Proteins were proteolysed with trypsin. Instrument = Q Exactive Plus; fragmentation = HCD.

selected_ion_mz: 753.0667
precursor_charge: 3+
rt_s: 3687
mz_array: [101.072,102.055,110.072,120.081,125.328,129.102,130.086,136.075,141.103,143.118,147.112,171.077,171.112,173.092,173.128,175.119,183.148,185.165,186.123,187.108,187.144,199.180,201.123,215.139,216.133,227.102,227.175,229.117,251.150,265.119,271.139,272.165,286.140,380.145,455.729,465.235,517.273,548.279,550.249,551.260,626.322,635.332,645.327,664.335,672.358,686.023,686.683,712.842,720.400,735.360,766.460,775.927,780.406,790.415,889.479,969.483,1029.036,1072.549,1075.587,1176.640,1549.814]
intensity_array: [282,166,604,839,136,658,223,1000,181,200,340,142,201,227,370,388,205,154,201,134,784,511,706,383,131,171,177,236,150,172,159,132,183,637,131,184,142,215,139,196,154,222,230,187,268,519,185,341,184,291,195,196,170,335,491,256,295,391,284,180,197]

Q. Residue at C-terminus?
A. It is lysine (K).

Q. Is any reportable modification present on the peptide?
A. Yes. Reportable: a diglycine remnant of ubiquitin on K14.

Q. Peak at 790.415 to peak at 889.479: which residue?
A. The interval measures 99.064 and matches valine (V), residue mass 99.068.

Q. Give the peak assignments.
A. y1 +K (147.112); y4 +NTW (548.279); y5 +K[GG] (790.415); y6 +V (889.479); y8 +SV (1075.587); y9 +T (1176.640); y12 +PYI (1549.814); y16 2+ (1029.036); y17 2+ +S (1072.549); b2 +IS (201.123); b11 2+ (635.332); y1-H2O (129.102); y1-NH3 (130.086); b11-H2O 2+ (626.322); a2 (173.128); int SYE (380.145); int YITS (465.235); Imm-E (102.055); Imm-Y (136.075)

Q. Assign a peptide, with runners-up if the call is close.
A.
#1 ISYESKPYITSVVK[GG]NTWK 0.99

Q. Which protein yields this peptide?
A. (thale cress) hypothetical protein (AT9943_LOCUS3214, A0A7G2E0W2), residues 154 to 171 (shared; other genes: 4).

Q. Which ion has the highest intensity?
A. You are looking at Imm-Y at m/z 136.075, which corresponds to the immonium ion of tyrosine.

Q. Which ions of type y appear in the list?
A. y1, y4, y5, y6, y8, y9, y12, y16 and y17.